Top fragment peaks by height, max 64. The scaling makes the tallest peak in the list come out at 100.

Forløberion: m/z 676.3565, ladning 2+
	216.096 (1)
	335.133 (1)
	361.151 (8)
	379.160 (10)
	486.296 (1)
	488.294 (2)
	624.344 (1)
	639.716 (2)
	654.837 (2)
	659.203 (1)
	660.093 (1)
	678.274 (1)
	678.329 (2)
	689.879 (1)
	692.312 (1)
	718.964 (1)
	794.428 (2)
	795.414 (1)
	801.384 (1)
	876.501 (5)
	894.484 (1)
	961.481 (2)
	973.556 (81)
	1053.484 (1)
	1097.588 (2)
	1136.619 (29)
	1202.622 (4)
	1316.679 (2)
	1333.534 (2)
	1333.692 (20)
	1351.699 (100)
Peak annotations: 876.501 y7 | 973.556 y8 +P | 1136.619 y9 +Y | 216.096 b2 +NT | 379.160 b3 +Y | 361.151 b3-H2O | 1351.699 precursor
Top candidate: NTYPSEK[+86.0368]SLVK
Confidence: long shot

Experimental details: Sampled organism(s): Mus musculus. Protease used: trypsin. Mass spectrometer used: timsTOF Pro. These are deconvoluted peaks, so an ion of higher charge, the precursor included, can appear at its 1+ m/z.